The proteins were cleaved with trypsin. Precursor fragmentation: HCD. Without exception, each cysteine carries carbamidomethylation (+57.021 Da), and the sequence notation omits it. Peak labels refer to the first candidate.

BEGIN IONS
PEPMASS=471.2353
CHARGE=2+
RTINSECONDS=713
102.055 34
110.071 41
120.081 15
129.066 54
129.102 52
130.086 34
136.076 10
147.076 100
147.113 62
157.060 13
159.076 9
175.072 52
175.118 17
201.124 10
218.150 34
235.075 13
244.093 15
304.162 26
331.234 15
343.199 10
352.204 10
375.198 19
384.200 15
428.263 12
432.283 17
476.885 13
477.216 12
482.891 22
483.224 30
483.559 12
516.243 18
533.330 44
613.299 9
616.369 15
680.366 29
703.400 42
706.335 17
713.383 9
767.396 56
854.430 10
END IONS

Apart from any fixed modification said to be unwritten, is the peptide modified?
Modified: yes (oxidation on M4).

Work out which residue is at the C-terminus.
Residue: lysine (K).

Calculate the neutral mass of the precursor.
Neutral mass: 940.456 Da; formula: (m/z − 1.00728) × 2.

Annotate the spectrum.
147.11: y1; 218.15: y2; 331.23: y3; 432.28: y4; 533.33: y5; 680.37: y6; 767.40: y7; 384.20: y7(2+); 854.43: y8; 175.07: b2; 129.10: y1-H2O; 130.09: y1-NH3; 201.12: y2-NH3; 616.37: y6-CH4SO; 703.40: y7-CH4SO; 352.20: y7-CH4SO(2+); 375.20: y7-H2O(2+); 157.06: b2-H2O; 244.09: b3-H2O; 147.08: a2; 235.08: int(SM(+15.99))

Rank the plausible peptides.
SSSM(+15.99)TTLAK
Chance of being right: 0.99

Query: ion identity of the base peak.
The peak at m/z 147.076 is the ion a2, which here means the first 2 residues (SS), charge 1+, minus CO.